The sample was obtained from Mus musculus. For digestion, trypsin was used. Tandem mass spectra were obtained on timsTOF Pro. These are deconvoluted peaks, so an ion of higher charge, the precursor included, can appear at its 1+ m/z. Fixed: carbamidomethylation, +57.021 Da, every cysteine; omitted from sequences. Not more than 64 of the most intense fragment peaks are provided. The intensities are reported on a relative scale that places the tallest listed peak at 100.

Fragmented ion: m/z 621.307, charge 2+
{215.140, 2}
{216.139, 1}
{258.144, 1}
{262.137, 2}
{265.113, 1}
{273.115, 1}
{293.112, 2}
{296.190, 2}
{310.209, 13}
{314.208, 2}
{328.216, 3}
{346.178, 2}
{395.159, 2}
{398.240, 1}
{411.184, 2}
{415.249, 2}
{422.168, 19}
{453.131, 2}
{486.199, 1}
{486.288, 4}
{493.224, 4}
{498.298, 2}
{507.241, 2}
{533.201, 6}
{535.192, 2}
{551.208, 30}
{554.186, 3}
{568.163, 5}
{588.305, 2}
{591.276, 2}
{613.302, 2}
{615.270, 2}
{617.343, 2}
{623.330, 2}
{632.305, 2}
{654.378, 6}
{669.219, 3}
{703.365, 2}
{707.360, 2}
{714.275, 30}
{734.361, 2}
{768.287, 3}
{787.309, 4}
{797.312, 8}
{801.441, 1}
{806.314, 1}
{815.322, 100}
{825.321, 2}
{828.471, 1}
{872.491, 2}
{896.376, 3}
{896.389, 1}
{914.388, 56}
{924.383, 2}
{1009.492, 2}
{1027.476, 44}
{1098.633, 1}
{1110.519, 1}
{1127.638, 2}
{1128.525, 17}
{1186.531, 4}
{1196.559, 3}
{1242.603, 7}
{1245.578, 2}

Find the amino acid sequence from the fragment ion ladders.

The neutral mass of the precursor (m/z 621.307, 2+) is 1240.599 Da.

With water plus a proton (19.018) as the starting point, the y ladder from the C-terminus reads:
y2 262.137: +243.119 = a gap that may be D + K, or G + W, or R + S (this step gives no order)
y3 422.168: +160.031 = C(+57.02)
y4 551.208: +129.040 = E
y5 714.275: +163.067 = Y
y6 815.322: +101.047 = T
y7 914.388: +99.066 = V
y8 1027.476: +113.088 = L/I
y9 1128.525: +101.049 = T
What is left from the last y ion to MH+: 113.08 = L/I

Reading, N- to C-terminus: LTLVTYEC{243.119} (unresolved stretches are given as masses). L is written for L/I.

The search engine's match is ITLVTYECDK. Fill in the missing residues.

The gap of 243.119 is DK, calculated 243.122.
Its calculated mass is 1240.601 Da, and the precursor gives 1240.599.

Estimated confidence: 0.99
Labelled peaks: [(262.137, "y2"), (422.168, "y3"), (551.208, "y4"), (714.275, "y5"), (815.322, "y6"), (914.388, "y7"), (1027.476, "y8"), (1128.525, "y9"), (215.140, "b2"), (533.201, "y4-18"), (797.312, "y6-18"), (896.376, "y7-18"), (1110.519, "y9-18"), (310.209, "b3-18"), (293.112, "internal YE"), (314.208, "internal TLV"), (493.224, "internal VTYE"), (554.186, "internal TYEC")]